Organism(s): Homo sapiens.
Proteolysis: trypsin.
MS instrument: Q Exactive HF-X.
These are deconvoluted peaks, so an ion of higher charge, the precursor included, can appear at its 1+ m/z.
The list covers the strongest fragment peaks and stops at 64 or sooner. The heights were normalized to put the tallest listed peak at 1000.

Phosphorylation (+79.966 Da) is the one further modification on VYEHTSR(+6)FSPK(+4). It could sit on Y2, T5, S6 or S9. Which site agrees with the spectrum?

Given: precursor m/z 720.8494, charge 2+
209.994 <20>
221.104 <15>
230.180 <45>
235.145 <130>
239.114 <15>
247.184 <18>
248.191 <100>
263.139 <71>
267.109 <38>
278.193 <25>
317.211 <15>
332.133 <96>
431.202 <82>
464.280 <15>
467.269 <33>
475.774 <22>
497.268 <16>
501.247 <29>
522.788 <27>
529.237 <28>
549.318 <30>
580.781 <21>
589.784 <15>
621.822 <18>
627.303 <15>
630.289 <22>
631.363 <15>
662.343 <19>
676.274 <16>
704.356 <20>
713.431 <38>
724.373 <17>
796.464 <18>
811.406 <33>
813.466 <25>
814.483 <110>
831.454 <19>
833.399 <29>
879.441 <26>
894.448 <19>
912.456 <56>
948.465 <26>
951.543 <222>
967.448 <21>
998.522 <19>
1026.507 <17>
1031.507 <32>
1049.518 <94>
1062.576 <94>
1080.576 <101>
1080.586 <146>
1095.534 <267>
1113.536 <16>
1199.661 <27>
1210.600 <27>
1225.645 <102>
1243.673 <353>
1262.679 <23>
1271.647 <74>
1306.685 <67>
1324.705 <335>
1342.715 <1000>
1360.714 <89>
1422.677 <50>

Ion(s) y5 at 724.373, b7 at 879.441 and b8 at 1026.507: match for S9, no match for S6. Ion(s) b5 at 630.289, y6 at 811.406 and b7 at 879.441: match for S9, no match for T5. Supporting ion data: b2 at 263.139, y7 at 912.456 and y8 at 1049.518. Fit: S9, not Y2. Modified at S9: VYEHTSR(+6)FS(ph)PK(+4).

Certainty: confident, 99%
Matched peaks:
y2-18: 230.18
a2: 235.15
y2: 248.19
b2: 263.14
y3-98: 317.21
y4-98: 464.28
a4: 501.25
b4: 529.24
y9-18^2: 580.78
y9^2: 589.78
b5: 630.29
y6-98: 713.43
y5: 724.37
y6: 811.41
y7-98: 814.48
b7: 879.44
y7-18: 894.45
y7: 912.46
y8-98: 951.54
b8: 1026.51
y8-18: 1031.51
y8: 1049.52
y9-98: 1080.59
b9-98: 1095.53